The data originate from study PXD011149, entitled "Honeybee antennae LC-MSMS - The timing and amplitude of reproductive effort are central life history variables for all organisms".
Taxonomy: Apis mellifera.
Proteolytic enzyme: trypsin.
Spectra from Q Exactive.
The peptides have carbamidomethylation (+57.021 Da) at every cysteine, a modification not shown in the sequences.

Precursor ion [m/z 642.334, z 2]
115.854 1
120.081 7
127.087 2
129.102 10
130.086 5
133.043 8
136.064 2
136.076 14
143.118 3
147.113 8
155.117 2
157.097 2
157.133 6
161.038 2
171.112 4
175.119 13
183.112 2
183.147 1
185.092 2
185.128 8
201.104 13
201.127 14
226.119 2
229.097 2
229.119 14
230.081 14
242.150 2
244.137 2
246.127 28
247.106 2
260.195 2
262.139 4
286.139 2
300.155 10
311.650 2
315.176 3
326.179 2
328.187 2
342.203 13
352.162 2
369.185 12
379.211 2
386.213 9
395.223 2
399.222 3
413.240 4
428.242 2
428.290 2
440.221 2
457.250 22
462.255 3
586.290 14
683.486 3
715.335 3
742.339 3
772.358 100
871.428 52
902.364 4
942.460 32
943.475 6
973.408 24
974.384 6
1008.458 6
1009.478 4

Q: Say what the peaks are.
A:
* 129.102 = int(VG-CO)
* 143.118 = int(AV-CO)
* 157.097 = int(VG)
* 157.133 = int(IA-CO)
* 171.112 = int(AV)
* 175.119 = y1
* 185.128 = int(IA)
* 201.127 = a2
* 229.119 = b2
* 286.139 = int(VGE)
* 300.155 = int(DIA)
* 342.203 = b3
* 369.185 = y3-NH3
* 386.213 = y3
* 395.223 = b4-H2O
* 399.222 = int(DIAV)
* 413.240 = b4
* 440.221 = y4-NH3
* 457.250 = y4
* 586.290 = y5
* 715.335 = y6
* 772.358 = y7
* 871.428 = y8
* 942.460 = y9

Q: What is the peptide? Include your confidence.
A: LDIAVGEEAPNR [99%]

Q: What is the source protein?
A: ATP-citrate synthase (550686, A0A7M7GSA8), residues 151 to 162.

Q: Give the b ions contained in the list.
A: b2, b3 and b4.

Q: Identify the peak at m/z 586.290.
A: m/z: 586.290 | Ion: y5 | Description: the last 5 residues (EAPNR), charge 1+